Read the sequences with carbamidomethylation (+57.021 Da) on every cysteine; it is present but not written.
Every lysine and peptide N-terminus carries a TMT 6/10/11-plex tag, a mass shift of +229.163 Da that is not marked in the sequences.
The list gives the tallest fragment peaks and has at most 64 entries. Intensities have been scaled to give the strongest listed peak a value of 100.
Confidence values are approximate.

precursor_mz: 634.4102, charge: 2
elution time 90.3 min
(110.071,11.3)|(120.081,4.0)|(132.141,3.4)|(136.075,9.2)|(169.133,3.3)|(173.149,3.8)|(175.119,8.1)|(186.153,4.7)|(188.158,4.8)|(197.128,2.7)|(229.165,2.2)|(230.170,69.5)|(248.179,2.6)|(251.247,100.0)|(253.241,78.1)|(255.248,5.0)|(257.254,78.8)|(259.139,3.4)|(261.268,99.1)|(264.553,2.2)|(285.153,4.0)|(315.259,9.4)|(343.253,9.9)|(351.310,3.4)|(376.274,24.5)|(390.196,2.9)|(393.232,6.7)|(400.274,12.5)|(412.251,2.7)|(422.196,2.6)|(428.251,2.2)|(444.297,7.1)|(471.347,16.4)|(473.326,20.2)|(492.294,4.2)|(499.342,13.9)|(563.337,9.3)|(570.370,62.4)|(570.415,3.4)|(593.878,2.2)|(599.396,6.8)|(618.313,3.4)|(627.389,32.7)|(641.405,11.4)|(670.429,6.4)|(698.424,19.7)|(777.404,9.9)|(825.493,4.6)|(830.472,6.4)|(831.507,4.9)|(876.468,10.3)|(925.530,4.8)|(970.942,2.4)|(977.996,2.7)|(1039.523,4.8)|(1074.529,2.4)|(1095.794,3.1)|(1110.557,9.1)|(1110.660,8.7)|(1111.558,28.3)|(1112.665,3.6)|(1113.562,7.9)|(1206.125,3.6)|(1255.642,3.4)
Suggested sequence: LGVQAPPK (confidence 0.95)
Modified residues: only the fixed ones; Monoisotopic mass: 1266.8066 Da; Intensity explained: 19%; Backbone bonds with an ion: 5 of 7; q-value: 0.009; Species: Mytilus galloprovincialis
Identified fragments: cleaved tag = 230.170, a1 = 315.259, b1 = 343.253, y1 = 376.274, b2 = 400.274, a3 = 471.347, y2 = 473.326, b3 = 499.342

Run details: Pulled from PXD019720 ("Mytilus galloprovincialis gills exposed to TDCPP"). In terms of species, the sample is from Mytilus galloprovincialis. Recorded for this sample: run type: fraction series; material: gills; mixed conditions: control, solvent control (acetone) and TDCPP 10 µg/L at 7 and 28 days; extract: high pH reversed-phase peptide fraction; fraction: fraction 7. Enzyme: trypsin. MS/MS acquired on LTQ Orbitrap Elite.